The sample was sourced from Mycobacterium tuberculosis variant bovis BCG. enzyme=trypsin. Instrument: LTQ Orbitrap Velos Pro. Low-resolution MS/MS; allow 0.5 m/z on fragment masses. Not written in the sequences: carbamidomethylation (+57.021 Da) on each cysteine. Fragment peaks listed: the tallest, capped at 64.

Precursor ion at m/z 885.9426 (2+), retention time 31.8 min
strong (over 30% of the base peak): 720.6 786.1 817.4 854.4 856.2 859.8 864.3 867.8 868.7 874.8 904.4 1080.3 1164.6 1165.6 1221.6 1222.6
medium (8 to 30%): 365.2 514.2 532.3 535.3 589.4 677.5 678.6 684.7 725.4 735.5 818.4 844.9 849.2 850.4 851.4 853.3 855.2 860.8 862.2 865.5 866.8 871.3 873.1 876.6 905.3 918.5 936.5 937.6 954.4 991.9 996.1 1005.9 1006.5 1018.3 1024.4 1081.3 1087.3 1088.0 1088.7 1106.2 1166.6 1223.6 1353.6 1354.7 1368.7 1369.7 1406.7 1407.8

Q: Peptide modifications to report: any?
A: The answer is no.

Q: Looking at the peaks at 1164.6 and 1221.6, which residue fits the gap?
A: Subtraction gives 57.0, which matches the residue mass of glycine (G) (57.0).

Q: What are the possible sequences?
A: SITTFGPYSPGQAVSMK
Certainty: 0.99

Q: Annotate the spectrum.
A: 365.2 -> y3 | 532.3 -> b5-H2O | 535.3 -> y5 | 589.4 -> b6-H2O | 735.5 -> y14++ | 786.1 -> y15++ | 817.4 -> y8 | 818.4 -> y8 M+1 | 904.4 -> y9 | 936.5 -> b9-H2O | 937.6 -> b9-H2O M+1 | 954.4 -> b9 | 1164.6 -> y11 | 1165.6 -> y11 M+1 | 1221.6 -> y12 | 1222.6 -> y12 M+1 | 1368.7 -> y13 | 1369.7 -> y13 M+1 | 1406.7 -> b14 | 1407.8 -> b14 M+1